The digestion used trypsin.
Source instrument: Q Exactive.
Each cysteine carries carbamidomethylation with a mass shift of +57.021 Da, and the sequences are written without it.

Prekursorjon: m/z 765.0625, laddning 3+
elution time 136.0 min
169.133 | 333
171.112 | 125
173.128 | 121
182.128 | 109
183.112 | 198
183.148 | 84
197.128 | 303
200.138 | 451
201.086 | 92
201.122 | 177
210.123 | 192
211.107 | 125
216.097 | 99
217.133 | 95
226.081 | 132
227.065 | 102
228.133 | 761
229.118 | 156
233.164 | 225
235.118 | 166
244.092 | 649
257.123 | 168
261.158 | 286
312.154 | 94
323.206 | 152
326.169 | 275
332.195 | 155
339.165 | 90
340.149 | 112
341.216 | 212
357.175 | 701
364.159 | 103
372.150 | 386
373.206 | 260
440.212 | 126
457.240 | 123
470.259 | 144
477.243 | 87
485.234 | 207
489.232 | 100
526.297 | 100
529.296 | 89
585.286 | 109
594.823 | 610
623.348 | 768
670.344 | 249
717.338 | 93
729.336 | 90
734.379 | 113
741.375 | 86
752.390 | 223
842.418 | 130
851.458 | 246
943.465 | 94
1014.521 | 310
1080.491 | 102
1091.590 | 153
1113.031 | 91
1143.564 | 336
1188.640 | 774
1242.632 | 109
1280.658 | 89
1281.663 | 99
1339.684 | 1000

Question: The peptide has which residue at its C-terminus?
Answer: K = lysine.

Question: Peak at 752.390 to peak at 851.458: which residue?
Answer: The separation is 99.068, consistent with valine (V) at residue mass 99.068.

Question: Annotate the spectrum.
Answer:
y11	1339.684
y5	623.348
QDI internal	357.175
b4	372.150
y9	1143.564
y8	1014.521
PVE internal	326.169
y11^2	670.344
y7	851.458
y6	752.390
ILN internal	341.216
b5	485.234
b3	257.123
QDIL internal	470.259
a5	457.240
y6-18	734.379
y10	1242.632
EPH internal	364.159
PVEY internal	489.232
y4	526.297
PVEYVE internal	717.338
PHEL internal	477.243

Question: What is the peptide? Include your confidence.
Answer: GAQDILNELPVEYVEPHELK (prob. 0.99)

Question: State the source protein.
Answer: Alpha-aminoadipic semialdehyde synthase, mitochondrial (AASS, A0A671V437), residues 313 to 332.

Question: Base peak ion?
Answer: Ion y11 is the peak at m/z 1339.684: the last 11 residues (PVEYVEPHELK), charge 1+.

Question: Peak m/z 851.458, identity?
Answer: The signal at m/z 851.458 corresponds to y7, namely the last 7 residues (VEPHELK), charge 1+.